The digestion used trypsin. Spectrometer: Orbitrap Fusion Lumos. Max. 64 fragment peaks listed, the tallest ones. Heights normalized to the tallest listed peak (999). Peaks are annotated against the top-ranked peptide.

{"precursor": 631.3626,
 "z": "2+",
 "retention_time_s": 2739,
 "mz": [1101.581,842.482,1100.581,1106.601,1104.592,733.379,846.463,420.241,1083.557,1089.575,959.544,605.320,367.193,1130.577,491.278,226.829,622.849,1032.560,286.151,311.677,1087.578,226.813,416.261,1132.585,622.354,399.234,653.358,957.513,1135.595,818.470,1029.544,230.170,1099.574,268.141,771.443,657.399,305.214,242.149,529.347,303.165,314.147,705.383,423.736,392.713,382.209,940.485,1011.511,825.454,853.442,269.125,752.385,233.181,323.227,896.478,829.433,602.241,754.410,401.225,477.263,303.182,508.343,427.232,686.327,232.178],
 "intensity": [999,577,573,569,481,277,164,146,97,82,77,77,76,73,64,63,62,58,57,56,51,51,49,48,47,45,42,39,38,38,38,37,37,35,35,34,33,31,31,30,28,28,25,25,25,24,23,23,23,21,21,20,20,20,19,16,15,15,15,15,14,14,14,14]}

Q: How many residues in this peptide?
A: It has 8 residues.

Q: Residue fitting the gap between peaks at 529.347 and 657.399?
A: A gap of 128.052 fits glutamine (Q), residue mass 128.059.

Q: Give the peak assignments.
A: 416.26 -> y3; 529.35 -> y4; 657.40 -> y5; 771.44 -> y6; 842.48 -> y7; 420.24 -> b1; 491.28 -> b2; 605.32 -> b3; 733.38 -> b4; 846.46 -> b5; 959.54 -> b6; 286.15 -> y2-NH3; 399.23 -> y3-NH3; 825.45 -> y7-NH3; 829.43 -> b5-NH3; 705.38 -> a4; 818.47 -> a5; 622.35 -> prec-H2O^2+; 622.85 -> prec-NH3^2+; 314.15 -> int. ANQ; 427.23 -> int. ANQI; 305.21 -> intact tag

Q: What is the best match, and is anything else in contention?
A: (tmtpro)-DANQILQR
Probability correct: 0.99

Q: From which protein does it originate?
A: Putative transferase (Bd3156, Q6MIJ9), residues 303 to 310.

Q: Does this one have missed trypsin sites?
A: No, none.